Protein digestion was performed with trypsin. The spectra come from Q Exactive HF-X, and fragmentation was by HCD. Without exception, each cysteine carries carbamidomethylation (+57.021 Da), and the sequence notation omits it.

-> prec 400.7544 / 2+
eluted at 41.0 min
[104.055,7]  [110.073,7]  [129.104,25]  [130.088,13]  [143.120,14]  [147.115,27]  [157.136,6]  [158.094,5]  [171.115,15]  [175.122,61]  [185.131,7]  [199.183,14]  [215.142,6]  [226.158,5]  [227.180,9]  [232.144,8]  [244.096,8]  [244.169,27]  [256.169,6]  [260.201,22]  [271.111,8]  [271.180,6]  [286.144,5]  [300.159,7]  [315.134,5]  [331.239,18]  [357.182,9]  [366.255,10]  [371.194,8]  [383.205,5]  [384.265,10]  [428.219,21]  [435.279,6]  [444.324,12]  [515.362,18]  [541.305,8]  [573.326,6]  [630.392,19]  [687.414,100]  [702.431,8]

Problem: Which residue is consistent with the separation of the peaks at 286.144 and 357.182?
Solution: The peaks are 71.038 apart, matching alanine (A) with residue mass 71.037.

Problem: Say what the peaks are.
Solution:
mz,ion
147.115,y1 +K
260.201,y2 +L
331.239,y3 +A
444.324,y4 +L
515.362,y5 +A
630.392,y6 +N[+0.9840]
687.414,y7 +G
171.115,b2 +IG
286.144,b3 +N[+0.9840]
357.182,b4 +A
541.305,b6 +LA
129.104,y1-H2O
130.088,y1-NH3
143.120,a2
157.136,int AL-CO
185.131,int AL
244.096,int GN[+0.9840]A
256.169,int ALA
300.159,int N[+0.9840]AL

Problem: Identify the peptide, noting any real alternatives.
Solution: IGN[+0.9840]ALALK (probable)

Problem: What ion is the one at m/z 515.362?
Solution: That's y5 at m/z 515.362, in other words the last 5 residues (ALALK), charge 1+.

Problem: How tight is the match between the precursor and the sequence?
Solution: Theoretical m/z 400.7475; mass error +17.3 ppm.